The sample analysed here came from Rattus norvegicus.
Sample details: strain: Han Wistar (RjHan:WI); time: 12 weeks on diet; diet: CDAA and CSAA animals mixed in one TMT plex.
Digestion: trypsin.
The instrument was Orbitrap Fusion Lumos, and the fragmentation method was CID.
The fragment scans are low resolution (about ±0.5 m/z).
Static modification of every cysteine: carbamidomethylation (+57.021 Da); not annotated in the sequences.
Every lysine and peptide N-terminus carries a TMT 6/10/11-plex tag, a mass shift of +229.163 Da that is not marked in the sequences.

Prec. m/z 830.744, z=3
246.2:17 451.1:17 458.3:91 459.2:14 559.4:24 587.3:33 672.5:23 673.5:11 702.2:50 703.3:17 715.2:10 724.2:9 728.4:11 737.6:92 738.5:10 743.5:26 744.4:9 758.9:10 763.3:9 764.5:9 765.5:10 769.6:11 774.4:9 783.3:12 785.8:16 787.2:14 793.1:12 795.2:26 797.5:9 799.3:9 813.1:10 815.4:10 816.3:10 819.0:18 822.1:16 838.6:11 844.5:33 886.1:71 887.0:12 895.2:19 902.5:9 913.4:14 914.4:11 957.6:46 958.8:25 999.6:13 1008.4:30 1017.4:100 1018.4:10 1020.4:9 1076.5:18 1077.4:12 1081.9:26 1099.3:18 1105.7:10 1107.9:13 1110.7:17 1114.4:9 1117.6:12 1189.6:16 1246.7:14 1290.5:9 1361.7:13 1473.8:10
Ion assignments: 246.2 = y(2), 458.3 = y(4), 459.2 = y(4) isotope, 559.4 = b(3), 587.3 = y(5), 672.5 = b(4), 673.5 = b(4) isotope, 702.2 = y(6), 703.3 = y(6) isotope, 728.4 = b(11)-H2O++, 737.6 = b(11)++, 743.5 = b(5), 744.4 = b(5) isotope, 795.2 = b(12)++, 815.4 = y(7), 838.6 = b(13)++, 844.5 = b(6), 886.1 = b(14)-H2O++, 895.2 = b(14)++, 902.5 = y(8), 957.6 = b(7), 1017.4 = y(9) or b(16)++, 1117.6 = b(8), 1246.7 = b(9), 1473.8 = b(11)
Top hit: ESIIATLCENLDSLDEPDAR (99%)
Mods: only the fixed ones
Elemental formula: C101[13C]4H173N26[15N]O40S
Share of listed intensity explained: 60%
Bonds covered: 14 of 19
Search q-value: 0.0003
Protein: AP-2 complex subunit beta (Ap2b1, P62944)
Location: 426-445
Measured neutral mass: 2489.210 Da
Residues whose order the peaks leave open: E1-I3, N10-L11, P17-D18, A19-R20